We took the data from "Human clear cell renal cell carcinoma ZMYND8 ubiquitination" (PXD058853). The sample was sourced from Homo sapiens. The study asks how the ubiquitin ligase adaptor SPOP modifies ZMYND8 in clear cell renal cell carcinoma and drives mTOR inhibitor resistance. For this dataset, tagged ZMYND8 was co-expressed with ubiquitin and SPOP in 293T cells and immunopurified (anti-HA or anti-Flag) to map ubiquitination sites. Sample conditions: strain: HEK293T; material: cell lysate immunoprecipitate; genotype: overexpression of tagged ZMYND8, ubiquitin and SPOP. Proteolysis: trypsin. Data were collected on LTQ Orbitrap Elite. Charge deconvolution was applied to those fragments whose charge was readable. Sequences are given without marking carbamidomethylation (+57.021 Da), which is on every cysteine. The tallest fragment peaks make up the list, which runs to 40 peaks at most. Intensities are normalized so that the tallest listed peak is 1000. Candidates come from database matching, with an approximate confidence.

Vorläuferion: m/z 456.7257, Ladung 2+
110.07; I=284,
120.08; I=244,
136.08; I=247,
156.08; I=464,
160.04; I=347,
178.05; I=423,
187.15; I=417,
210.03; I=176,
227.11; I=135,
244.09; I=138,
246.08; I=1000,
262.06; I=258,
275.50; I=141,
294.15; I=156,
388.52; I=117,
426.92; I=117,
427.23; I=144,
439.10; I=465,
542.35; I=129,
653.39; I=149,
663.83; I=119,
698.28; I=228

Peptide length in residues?
The peptide is 8 residues long.

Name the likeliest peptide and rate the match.
1) ENIESLAH	99%

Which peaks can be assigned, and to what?
immonium H: 110.07
y1: 156.08
y2: 227.11
b2: 244.09
y4: 427.23

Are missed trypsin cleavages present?
It has none.

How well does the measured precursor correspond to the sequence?
Using the theoretical m/z of 456.7247, one obtains an error of +2.2 ppm.

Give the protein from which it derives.
DNA repair protein RAD50 (RAD50, Q92878), residues 1240 to 1247.

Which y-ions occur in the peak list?
y1, y2 and y4.